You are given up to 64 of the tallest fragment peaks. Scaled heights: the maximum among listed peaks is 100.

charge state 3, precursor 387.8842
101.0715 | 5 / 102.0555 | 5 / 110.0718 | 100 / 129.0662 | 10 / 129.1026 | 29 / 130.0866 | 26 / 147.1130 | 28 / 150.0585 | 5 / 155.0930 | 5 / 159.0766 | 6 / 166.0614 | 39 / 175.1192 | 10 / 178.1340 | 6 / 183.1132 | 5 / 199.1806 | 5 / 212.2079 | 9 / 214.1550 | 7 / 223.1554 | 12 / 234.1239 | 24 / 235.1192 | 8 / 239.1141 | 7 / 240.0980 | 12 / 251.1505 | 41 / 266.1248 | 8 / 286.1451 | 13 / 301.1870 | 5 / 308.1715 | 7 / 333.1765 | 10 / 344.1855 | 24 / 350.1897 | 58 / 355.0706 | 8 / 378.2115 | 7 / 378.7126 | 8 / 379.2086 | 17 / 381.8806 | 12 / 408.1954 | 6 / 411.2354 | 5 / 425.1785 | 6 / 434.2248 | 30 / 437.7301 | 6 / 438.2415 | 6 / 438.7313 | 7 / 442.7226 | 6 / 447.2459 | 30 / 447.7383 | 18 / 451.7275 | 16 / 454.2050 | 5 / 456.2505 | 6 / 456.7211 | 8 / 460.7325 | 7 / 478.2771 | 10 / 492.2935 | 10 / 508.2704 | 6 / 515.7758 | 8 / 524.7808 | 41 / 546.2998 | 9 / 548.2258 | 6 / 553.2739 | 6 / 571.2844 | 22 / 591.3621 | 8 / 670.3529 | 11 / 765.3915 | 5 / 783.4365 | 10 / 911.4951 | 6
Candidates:
1. IHQLVHTGEK - 55%
2. LHQVIHTGEK - 40%
More than one sequence is compatible with the scan.
Observed mass: 1160.631 Da
Explained peaks under the best match: 101.0715 [Q immonium] | 102.0555 [E immonium] | 110.0718 [H immonium] | 129.1026 [y1-H2O] | 130.0866 [y1-NH3] | 147.1130 [y1] | 159.0766 [internal TG] | 223.1554 [a2] | 239.1141 [internal HT] | 251.1505 [b2] | 266.1248 [internal HQ] | 286.1451 [y5^2] | 333.1765 [y3] | 350.1897 [y9^3] | 379.2086 [b3] | 381.8806 [p-H2O^3] | 425.1785 [internal HTGE] | 434.2248 [y4] | 447.2459 [y8-H2O^2] | 447.7383 [y8-NH3^2] | 456.2505 [y8^2] | 478.2771 [internal HQLV] | 492.2935 [b4] | 508.2704 [b9^2] | 515.7758 [y9-H2O^2] | 524.7808 [y9^2] | 553.2739 [y5-H2O] | 571.2844 [y5] | 591.3621 [b5] | 670.3529 [y6] | 783.4365 [y7] | 911.4951 [y8]

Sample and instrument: Material from Homo sapiens was analysed. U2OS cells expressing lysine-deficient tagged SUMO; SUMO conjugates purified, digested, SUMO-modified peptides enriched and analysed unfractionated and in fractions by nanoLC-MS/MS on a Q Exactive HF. Conditions of this sample: strain: U2OS; material: cells; method: Q Exactive HF; fraction: F3. Protease for the digest: trypsin. Which fragmentation method? HCD.